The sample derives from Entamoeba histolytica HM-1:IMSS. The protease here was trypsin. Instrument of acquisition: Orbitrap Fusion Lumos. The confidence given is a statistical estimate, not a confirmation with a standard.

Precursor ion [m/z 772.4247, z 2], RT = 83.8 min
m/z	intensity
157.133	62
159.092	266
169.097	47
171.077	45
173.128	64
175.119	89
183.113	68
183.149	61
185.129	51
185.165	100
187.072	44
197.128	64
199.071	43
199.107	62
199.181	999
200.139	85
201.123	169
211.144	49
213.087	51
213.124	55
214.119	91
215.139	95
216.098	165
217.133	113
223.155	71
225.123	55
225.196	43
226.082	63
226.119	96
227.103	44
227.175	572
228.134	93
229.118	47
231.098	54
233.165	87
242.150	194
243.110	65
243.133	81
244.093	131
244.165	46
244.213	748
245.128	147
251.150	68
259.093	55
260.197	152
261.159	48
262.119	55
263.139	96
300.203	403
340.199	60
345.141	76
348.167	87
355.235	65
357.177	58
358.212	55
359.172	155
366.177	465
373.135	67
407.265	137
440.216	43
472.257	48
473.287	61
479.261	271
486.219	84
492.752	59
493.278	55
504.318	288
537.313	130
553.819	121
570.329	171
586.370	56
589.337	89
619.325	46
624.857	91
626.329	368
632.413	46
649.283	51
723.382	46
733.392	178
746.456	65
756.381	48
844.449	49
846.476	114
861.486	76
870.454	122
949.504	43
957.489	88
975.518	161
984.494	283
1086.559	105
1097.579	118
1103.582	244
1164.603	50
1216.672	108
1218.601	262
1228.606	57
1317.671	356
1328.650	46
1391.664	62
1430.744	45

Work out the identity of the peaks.
260.197 -> y2 +LK; 407.265 -> y3 +F; 570.329 -> y4 +Y; 733.392 -> y5 +Y; 846.476 -> y6 +L; 975.518 -> y7 +E; 1218.601 -> y9 +NE; 1317.671 -> y10 +V; 1430.744 -> y11 +I; 227.175 -> b2 +II; 479.261 -> y7-H2O++; 1086.559 -> y8-H2O; 957.489 -> b8-NH3; 199.181 -> a2; 373.135 -> internal-NEE; 440.216 -> internal-LYY; 486.219 -> internal-NEEL

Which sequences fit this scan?
#1 IIVNEELYYFLK [0.99]

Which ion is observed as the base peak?
The peak at m/z 199.181 is assigned to a2, which represents the first 2 residues (II), charge 1+, minus CO.